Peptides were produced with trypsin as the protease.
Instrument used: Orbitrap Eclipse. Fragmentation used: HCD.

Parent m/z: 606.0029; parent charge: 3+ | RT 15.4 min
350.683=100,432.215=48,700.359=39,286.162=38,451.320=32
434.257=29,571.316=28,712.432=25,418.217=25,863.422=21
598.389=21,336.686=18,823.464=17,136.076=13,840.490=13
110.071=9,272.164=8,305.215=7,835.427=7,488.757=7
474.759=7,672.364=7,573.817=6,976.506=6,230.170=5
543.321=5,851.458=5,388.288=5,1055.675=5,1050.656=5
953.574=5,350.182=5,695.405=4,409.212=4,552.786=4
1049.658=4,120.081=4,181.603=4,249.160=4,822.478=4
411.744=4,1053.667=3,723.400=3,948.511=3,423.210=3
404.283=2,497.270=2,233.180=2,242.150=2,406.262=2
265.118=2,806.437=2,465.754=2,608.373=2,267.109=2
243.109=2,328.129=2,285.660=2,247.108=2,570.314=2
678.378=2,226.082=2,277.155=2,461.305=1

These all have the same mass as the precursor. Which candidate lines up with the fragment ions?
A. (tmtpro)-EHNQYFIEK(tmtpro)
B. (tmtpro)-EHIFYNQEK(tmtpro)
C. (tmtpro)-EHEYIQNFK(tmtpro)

Choice C, (tmtpro)-EHEYIQNFK(tmtpro). The matched b and y ions number 4 for A, 6 for B and 15 for C.

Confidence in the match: confident, 99%
Peak annotations:
110.07,Imm-H
120.08,Imm-F
136.08,Imm-Y
242.15,int(IQ)
243.11,int(QN)
267.11,int(HE)
277.16,b2-H2O 2+
286.16,b2 2+
305.22,whole tag
350.68,b3 2+
406.26,a1
423.21,b4-H2O 2+
432.22,b4 2+
434.26,b1
451.32,y1
488.76,b5 2+
543.32,a2
552.79,b6 2+
571.32,b2
598.39,y2
672.36,a3
695.41,y3-NH3
700.36,b3
712.43,y3
822.48,y4-H2O
823.46,y4-NH3
835.43,a4
840.49,y4
863.42,b4
948.51,a5
953.57,y5
976.51,b5